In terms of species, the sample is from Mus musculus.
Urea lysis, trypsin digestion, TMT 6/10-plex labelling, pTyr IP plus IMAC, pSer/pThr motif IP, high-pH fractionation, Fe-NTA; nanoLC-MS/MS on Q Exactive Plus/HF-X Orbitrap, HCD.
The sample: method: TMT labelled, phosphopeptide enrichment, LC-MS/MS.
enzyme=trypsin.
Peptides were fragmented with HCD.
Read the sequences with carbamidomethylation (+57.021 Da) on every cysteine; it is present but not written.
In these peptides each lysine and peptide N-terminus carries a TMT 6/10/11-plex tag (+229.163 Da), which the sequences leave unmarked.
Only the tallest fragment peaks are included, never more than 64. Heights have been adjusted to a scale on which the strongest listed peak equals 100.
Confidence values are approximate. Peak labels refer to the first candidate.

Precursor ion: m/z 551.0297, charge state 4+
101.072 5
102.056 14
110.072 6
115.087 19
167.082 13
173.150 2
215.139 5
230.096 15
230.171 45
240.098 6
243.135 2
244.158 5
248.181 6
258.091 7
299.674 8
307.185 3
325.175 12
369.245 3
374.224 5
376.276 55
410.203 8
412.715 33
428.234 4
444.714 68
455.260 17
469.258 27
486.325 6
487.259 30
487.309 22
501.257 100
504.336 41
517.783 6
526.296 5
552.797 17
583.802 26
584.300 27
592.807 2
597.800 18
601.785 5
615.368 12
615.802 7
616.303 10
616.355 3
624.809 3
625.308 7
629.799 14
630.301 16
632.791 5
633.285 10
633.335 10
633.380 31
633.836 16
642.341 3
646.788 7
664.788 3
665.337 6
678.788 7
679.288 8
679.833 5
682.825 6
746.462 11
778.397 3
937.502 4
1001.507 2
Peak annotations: y(1) (376.276), y(2) (504.336), y(3) (633.380), y(4) (746.462), b(5)++ (410.203), b(9)++ (678.788), y(2)-H2O (486.325), y(2)-NH3 (487.309), y(2)-NH3++ (244.158), y(3)-H2O (615.368), y(3)-NH3 (616.355), b(2)-CH4SO (428.234), b(6)-H3PO4++ (444.714), b(7)-H3PO4 (1001.507), b(7)-H3PO4++ (501.257), b(9)-H3PO4++ (629.799), internal-LE-CO (215.139), internal-PC-CO (230.096), internal-LE (243.135), internal-PC (258.091), Q immonium (101.072), E immonium (102.056), tag ion (230.171), b(9)-H3PO4++ isotope (630.301), b(9)++ isotope (679.288)
Sequence: M(+15.99)DRGNS(+79.97)LPCVLEQK
ID confidence: 99%
Precursor mass error: +5.0 ppm
Explained intensity: 56%
Bond coverage: 6 of 13
From protein: Dematin (Dmtn, Q9WV69)
Location: 328-341
Protein's organism: Mus musculus
Neutral mass: 2200.090 Da
Order taken from the database: M1-N5, S6-C9